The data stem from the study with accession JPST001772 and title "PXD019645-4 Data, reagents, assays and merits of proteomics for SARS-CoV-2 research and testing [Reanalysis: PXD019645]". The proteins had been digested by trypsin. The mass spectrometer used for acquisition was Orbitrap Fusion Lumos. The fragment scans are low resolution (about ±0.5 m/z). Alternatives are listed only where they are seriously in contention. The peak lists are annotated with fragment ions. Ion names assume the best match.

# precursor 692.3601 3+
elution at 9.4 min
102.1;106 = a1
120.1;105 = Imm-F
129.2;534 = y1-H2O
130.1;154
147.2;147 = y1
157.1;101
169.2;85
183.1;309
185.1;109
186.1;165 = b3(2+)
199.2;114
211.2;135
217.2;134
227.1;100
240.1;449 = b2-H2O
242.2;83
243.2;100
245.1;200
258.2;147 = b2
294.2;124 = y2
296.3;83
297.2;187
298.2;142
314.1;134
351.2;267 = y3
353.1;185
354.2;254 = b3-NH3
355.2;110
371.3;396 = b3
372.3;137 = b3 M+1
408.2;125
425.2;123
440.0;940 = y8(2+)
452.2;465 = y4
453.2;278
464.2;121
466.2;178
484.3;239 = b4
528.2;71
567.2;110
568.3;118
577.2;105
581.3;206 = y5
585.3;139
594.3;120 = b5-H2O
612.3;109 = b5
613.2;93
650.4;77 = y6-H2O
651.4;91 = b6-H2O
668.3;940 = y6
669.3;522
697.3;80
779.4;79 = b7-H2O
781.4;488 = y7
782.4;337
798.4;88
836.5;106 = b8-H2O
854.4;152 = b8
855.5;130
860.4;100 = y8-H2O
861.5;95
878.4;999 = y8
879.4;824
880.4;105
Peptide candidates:
#1 EKIIQGQGVDEPLSETGFK (0.99)
Molecular formula: C91H147N23O32
Precursor mass error: +0.1 ppm
Explained intensity: 57%
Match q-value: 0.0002
Residues whose order the peaks leave open: E1-K2, G6-G8, V9-E11